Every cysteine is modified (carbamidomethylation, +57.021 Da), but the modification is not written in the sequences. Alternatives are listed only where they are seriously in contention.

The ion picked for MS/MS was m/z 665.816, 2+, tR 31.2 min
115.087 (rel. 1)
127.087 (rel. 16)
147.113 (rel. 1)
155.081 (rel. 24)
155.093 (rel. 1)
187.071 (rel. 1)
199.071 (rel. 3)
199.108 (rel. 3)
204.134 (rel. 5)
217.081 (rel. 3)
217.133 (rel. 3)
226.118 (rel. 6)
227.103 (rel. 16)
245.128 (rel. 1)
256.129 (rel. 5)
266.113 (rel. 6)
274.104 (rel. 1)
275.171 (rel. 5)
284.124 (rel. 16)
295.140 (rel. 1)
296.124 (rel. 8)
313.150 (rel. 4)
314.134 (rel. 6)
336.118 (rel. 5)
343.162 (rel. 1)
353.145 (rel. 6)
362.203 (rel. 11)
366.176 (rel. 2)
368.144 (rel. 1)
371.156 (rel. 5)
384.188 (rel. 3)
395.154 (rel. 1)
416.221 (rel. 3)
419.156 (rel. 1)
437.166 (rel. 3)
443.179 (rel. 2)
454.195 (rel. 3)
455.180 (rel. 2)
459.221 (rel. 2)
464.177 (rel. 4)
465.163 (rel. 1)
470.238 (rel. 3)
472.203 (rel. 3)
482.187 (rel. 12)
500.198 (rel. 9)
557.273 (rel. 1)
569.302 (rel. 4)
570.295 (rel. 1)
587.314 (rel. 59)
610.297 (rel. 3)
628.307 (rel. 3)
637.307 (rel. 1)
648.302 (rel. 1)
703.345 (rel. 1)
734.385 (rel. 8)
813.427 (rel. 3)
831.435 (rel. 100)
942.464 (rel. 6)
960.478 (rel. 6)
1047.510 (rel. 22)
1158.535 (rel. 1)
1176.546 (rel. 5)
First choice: GPESEPFPQSAGK
Confidence in the match: 0.99
Close rivals: -
Modifications: none
Molecular formula: C58H87N15O21
Monoisotopic mass: 1329.6201 Da
Explained intensity: 92%
Bonds covered: 11 of 12
From protein: Zinc finger and SCAN domain-containing protein 2 (ZSCAN2, Q7Z7L9)
Location: 50-62
Protein's organism: Homo sapiens
What each peak is:
831.435 y(8)
587.314 y(6)
155.081 b(2)
1047.510 y(10)
127.087 a(2)
284.124 b(3)
227.103 int. PE
482.187 b(5)-H2O
362.203 y(4)
500.198 b(5)
296.124 int. PES-H2O
734.385 y(7)
960.478 y(9)
942.464 y(9)-H2O
314.134 int. PES
226.118 int. PQ
266.113 b(3)-H2O
353.145 b(4)-H2O
371.156 b(4)
204.134 y(2)
1176.546 y(11)
256.129 a(3)
275.171 y(3)
569.302 y(6)-H2O
313.150 int. PQS
472.203 a(5)
628.307 y(12)-H2O²⁺
199.108 int. PE-CO
416.221 y(8)²⁺
199.071 int. ES-H2O
813.427 y(8)-H2O
470.238 int. PFPQ
217.081 int. ES
384.188 int. PQSA
217.133 int. PF-CO
443.179 int. PESE
245.128 int. PF
637.307 y(12)²⁺
1158.535 y(11)-H2O
343.162 a(4)
557.273 int. PFPQS
147.113 y(1)
295.140 int. PQS-H2O

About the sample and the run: Organism(s): Homo sapiens. Ions fragmented via HCD.